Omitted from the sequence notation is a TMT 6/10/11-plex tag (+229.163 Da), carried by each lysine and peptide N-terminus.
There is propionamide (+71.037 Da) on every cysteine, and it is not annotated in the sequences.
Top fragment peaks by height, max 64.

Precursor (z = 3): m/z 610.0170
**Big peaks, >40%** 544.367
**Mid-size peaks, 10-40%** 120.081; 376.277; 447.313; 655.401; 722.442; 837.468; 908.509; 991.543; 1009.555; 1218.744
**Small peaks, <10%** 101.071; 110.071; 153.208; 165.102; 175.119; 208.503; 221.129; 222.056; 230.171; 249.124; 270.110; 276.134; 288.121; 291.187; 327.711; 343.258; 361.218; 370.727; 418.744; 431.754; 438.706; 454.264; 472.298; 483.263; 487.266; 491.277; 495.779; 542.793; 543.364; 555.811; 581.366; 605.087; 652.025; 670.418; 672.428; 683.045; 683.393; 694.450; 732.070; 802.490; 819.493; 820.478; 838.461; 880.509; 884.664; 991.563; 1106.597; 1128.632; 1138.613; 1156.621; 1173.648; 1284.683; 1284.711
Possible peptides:
* IEHLN[Deamidated]ATFQPAK - 0.99
Molecular formula: C78[13C]8H136N18[15N]2O23 | Theoretical neutral mass: 1827.0296 Da | Error: -0.3 ppm | Matched intensity: 78% | Bond coverage: 10 of 11 | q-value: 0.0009 | From protein: ArfGAP with dual PH domains 1 (Adap1, E9PY16) | Species: Mus musculus
Fragment matches: imm(Q) = 101.071 | imm(H) = 110.071 | imm(F) = 120.081 | int TF-CO = 221.129 | intact tag = 230.171 | int TF = 249.124 | int N[Deamidated]AT-H2O = 270.110 | int FQ = 276.134 | int N[Deamidated]AT = 288.121 | b1 = 343.258 | y1 = 376.277 | y2 = 447.313 | b2 = 472.298 | y3 = 544.367 | a3 = 581.366 | y4-NH3 = 655.401 | y4 = 672.428 | a4 = 694.450 | b4 = 722.442 | y5 = 819.493 | b5 = 837.468 | a6 = 880.509 | b6 = 908.509 | b7-H2O = 991.543 | b7 = 1009.555 | y8 = 1106.597 | a8 = 1128.632 | b8-H2O = 1138.613 | b8 = 1156.621 | b9 = 1284.683

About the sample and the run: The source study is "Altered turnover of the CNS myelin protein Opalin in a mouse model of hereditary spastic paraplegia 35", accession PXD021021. Taxonomy: Mus musculus. Conditions of this sample: material: brain myelin; mixed conditions: wild type and FA2H knockout at 6, 13 and 17 months. Proteins were subjected to digestion with trypsin. Acquired on LTQ Orbitrap Velos. The peak lists were processed by MaxQuant, which moves fragments of known charge to their 1+ m/z.